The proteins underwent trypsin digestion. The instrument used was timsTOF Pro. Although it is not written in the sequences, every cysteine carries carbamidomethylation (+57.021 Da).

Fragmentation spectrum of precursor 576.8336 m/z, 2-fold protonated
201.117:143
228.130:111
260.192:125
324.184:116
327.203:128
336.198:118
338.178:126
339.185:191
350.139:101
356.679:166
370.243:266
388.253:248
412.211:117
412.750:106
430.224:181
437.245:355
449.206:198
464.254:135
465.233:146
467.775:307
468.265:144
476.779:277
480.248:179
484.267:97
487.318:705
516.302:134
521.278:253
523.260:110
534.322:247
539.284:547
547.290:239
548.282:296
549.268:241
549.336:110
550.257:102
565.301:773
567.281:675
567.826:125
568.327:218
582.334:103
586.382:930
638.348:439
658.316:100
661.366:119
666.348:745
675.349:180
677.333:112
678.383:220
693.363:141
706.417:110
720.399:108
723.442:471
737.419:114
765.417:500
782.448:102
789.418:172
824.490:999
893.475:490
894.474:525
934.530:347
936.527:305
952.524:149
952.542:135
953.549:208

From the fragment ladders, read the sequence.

Precursor: m/z 576.8336; charge: 2+; neutral mass: 1151.653 Da.

For the y series, read from the C-terminus and start from water plus a proton (19.018):
y2 260.192: +241.174 = a gap, perhaps K + L/I
y3 388.253: +128.061 = Q
y4 487.318: +99.065 = V
y5 586.382: +99.064 = V
y6 723.442: +137.060 = H
y7 824.490: +101.048 = T
y8 952.542: +128.052 = Q
Interval from the last y ion to the full peptide (MH+): 200.12 = a gap, perhaps L/I + S, or T + V

b series, reading in from the N-terminus, initial value a proton (1.007):
b2 201.117: +200.110 = a gap, perhaps L/I + S, or T + V
b4 430.224: +229.107 = a gap, perhaps Q + T
b5 567.281: +137.057 = H
b6 666.348: +99.067 = V
b7 765.417: +99.069 = V
b8 893.475: +128.058 = Q
The whole peptide (MH+ - H2O) lies 241.17 above the last b ion, matching a gap, perhaps K + L/I

Combined: <200.110>QTHVVQ<241.174>. These steps give only the mass of each gap.

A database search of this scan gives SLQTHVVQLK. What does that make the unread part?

200.110: SL, 200.116 by calculation
241.174: LK, 241.179 by calculation
The peptide's calculated mass is 1151.666 Da.

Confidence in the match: confident
Matched peaks: 260.192 y(2) | 388.253 y(3) | 487.318 y(4) | 586.382 y(5) | 723.442 y(6) | 824.490 y(7) | 412.750 y(7)++ | 952.542 y(8) | 476.779 y(8)++ | 201.117 b(2) | 430.224 b(4) | 567.281 b(5) | 666.348 b(6) | 765.417 b(7) | 893.475 b(8) | 370.243 y(3)-H2O | 706.417 y(6)-NH3 | 934.530 y(8)-H2O | 467.775 y(8)-H2O++ | 468.265 y(8)-NH3++ | 412.211 b(4)-H2O | 549.268 b(5)-H2O | 550.257 b(5)-NH3 | 539.284 a(5) | 737.419 a(7) | 567.826 precursor-H2O++ | 568.327 precursor-NH3++ | 228.130 int. VQ | 336.198 int. HVV | 338.178 int. THV | 437.245 int. THVV | 464.254 int. HVVQ | 480.248 int. LQTH | 894.474 b(8) M+1